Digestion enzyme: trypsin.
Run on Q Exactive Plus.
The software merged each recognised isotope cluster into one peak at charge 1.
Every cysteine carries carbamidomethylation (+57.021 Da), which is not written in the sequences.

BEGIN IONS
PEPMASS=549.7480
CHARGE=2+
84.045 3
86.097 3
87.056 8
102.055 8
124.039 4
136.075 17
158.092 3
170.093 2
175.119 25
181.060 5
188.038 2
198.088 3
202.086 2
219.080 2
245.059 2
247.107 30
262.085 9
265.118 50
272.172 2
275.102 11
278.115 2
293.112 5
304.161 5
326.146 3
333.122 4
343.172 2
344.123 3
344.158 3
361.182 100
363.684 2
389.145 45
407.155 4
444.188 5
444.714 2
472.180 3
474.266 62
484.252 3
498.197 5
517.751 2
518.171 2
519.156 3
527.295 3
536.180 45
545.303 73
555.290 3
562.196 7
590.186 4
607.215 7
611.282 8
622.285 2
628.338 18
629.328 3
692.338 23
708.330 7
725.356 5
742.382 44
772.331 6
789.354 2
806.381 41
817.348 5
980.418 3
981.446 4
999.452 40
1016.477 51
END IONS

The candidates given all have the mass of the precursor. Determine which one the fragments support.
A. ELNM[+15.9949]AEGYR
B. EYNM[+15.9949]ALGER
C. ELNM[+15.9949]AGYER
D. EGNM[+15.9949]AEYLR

B
b and y ion matches: 1 for A, 9 for B, 2 for C and 1 for D.

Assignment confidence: high
Ion assignments:
- 361.182: y3
- 545.303: y5
- 474.266: y4
- 265.118: a2
- 536.180: b4-H2O
- 389.145: b3-H2O
- 742.382: y7-CH4SO
- 806.381: y7
- 175.119: y1
- 692.338: y6
- 628.338: y6-CH4SO
- 136.075: imm. Y
- 275.102: b2-H2O
- 262.085: internal-NM[+15.9949]
- 87.056: imm. N
- 102.055: a1
- 607.215: b5-H2O
- 293.112: b2
- 304.161: y2
- 407.155: b3
- 333.122: internal-NM[+15.9949]A
- 84.045: imm. E-H2O
- 344.158: y3-NH3
- 86.097: imm. L/I
- 158.092: y1-NH3
- 527.295: y5-H2O
- 789.354: y7-NH3
- 278.115: internal-YN
- 517.751: precursor-CH4SO++
- 343.172: y3-H2O
- 219.080: internal-M[+15.9949]A